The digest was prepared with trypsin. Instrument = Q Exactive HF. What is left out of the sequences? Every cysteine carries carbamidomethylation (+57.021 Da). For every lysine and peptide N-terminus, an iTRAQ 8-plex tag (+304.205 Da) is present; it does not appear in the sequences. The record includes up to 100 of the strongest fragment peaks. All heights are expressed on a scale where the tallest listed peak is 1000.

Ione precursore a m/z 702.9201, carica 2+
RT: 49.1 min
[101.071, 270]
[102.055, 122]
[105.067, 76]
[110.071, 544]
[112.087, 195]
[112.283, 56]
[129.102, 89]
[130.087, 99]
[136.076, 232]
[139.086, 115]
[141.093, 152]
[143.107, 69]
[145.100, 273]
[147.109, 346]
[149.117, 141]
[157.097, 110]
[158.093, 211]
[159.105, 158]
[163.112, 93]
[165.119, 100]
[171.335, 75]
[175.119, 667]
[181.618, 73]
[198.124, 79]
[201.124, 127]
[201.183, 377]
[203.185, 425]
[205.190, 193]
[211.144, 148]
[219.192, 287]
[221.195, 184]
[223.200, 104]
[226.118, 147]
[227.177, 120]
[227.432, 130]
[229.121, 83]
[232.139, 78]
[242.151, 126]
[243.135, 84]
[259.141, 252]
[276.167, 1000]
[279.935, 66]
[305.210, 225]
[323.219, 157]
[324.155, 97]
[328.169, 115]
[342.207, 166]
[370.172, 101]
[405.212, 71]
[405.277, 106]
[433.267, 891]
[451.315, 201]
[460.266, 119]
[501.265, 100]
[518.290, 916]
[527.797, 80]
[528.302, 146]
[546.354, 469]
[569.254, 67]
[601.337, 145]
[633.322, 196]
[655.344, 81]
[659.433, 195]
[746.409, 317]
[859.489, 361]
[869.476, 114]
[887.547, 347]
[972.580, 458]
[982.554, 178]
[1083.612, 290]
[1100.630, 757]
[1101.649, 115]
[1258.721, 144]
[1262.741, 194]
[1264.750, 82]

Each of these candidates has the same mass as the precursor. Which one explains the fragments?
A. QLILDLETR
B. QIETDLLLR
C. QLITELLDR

Choose A, QLILDLETR.

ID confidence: confident, 99%
Ion assignments: 276.167 -> y2; 518.290 -> y4; 433.267 -> b1; 175.119 -> y1; 546.354 -> b2; 972.580 -> y8; 859.489 -> y7; 887.547 -> b5; 746.409 -> y6; 101.071 -> imm Q; 259.141 -> y2-NH3; 158.093 -> y1-NH3; 633.322 -> y5; 112.087 -> imm R-NH3; 659.433 -> b3; 201.124 -> internal-LD-CO; 102.055 -> imm E; 227.177 -> internal-LI; 405.277 -> a1; 501.265 -> y4-NH3; 243.135 -> internal-LE; 229.121 -> internal-LD; 405.212 -> y3